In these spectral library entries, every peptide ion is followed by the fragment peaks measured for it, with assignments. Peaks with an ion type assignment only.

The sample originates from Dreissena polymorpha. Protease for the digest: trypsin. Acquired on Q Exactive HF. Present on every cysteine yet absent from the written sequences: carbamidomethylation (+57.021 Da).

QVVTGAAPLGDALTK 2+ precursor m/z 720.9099
[814.4689,100] y(8)
[200.1394,91] a(2)
[129.1024,83] y(1)-H2O
[228.1343,62] b(2)
[1114.6140,56] y(12)
[183.1126,51] VT-H2O internal
[210.1237,41] b(2)-H2O
[1213.6805,34] y(13)
[1013.5690,33] y(11)
[885.4994,30] y(9)
[147.1129,28] y(1)
[309.1914,22] b(3)-H2O
[248.1599,21] y(2)
[201.1233,21] VT internal
[327.2019,20] b(3)
[432.2814,19] y(4)
[383.1925,19] PLGD internal
[604.3261,19] y(6)
[173.1286,19] VT-CO internal
[101.0712,16] a(1)
[230.1137,16] TGA internal
[468.2440,16] b(5)-NH3
[268.1652,15] PLG internal
[956.5411,14] y(10)
[1196.6650,14] y(13)-NH3
[567.3137,12] PLGDAL internal
[130.0866,9] y(1)-NH3
[211.1070,8] b(2)-NH3
[159.0770,8] TG internal
[301.1514,8] TGAA internal
[712.3918,8] precursor-NH3 2+
[240.1355,8] AAP internal
[129.0658,8] GA internal
Probability: 99%